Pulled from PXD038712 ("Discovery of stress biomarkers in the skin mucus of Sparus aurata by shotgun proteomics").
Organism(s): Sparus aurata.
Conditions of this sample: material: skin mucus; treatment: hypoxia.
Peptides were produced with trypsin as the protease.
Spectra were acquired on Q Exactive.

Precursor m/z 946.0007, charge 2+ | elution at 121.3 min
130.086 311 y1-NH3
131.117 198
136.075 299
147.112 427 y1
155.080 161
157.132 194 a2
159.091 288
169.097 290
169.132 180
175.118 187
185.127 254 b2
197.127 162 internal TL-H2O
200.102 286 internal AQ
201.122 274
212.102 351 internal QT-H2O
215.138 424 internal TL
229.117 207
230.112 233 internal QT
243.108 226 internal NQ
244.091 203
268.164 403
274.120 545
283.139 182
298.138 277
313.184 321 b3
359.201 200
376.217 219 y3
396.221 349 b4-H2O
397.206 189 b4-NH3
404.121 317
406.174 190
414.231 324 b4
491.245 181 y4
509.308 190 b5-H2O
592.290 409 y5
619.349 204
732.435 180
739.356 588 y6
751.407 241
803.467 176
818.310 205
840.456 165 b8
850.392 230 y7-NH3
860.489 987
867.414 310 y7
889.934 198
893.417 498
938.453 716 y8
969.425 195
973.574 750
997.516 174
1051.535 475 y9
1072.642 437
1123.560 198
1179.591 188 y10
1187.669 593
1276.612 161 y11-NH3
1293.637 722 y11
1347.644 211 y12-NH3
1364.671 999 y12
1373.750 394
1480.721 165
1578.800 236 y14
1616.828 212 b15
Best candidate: LAQTLANQLAQFTDTQK (0.99)
Mods: none | Molecular formula: C82H135N23O28 | Calculated monoisotopic mass: 1889.9847 Da | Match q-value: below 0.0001 | Protein: AH domain-containing protein (LOC115590491, A0A671TR84) | Organism: Sparus aurata | Measured neutral mass: 1889.987 Da | Stretches of unproven order: L1-A2